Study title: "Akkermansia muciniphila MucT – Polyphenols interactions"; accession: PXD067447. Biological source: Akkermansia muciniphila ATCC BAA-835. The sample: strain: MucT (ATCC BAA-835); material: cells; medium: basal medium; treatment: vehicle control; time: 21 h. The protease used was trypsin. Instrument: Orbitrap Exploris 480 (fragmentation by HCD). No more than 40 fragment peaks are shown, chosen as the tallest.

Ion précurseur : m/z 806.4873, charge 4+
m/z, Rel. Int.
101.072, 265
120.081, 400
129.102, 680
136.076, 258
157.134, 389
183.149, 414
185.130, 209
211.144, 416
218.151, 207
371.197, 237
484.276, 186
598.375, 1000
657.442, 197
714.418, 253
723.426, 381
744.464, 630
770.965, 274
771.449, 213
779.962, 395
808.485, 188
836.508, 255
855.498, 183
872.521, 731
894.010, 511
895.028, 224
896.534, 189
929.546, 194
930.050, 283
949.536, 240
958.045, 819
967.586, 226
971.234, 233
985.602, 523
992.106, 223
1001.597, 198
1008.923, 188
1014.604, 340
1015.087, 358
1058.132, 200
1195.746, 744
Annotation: 218.151 (y2 +AK), 657.442 (y6), 744.464 (y7 +S), 872.521 (y8 +Q), 985.602 (y9 +L), 1195.746 (y11 +PL), 598.375 (y11++), 723.426 (b13++), 779.962 (b14++ +L), 836.508 (b15++ +I), 894.010 (b16++ +D), 929.546 (b17++ +A), 958.045 (b18++ +G), 1014.604 (b19++ +L), 129.102 (y1-H2O), 855.498 (y8-NH3), 967.586 (y9-H2O), 714.418 (b13-H2O++), 770.965 (b14-H2O++), 771.449 (b14-NH3++), 949.536 (b18-NH3++), 157.134 (internal AL-CO), 183.149 (internal LP-CO), 185.130 (internal AL), 211.144 (internal LP), 101.072 (imm(Q)), 120.081 (imm(F)), 930.050 (b17++ isotope)
Best candidate: AKALMIFTRQLATLIDAGLPLLQSLNVLAK (0.90)
Modified residues: none; Formula: C148H256N38O39S; Calculated mass: 3221.8938 Da; Explained intensity: 81%; Cleavages seen: 12 of 29; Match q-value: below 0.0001; Source protein: Type II secretion system protein (Amuc_1584, B2ULL7); Location: 76-105; Precursor neutral mass: 3221.920 Da; Order not fixed by the main ion series: A1-T13, P20-L21, L25-L28, A29-K30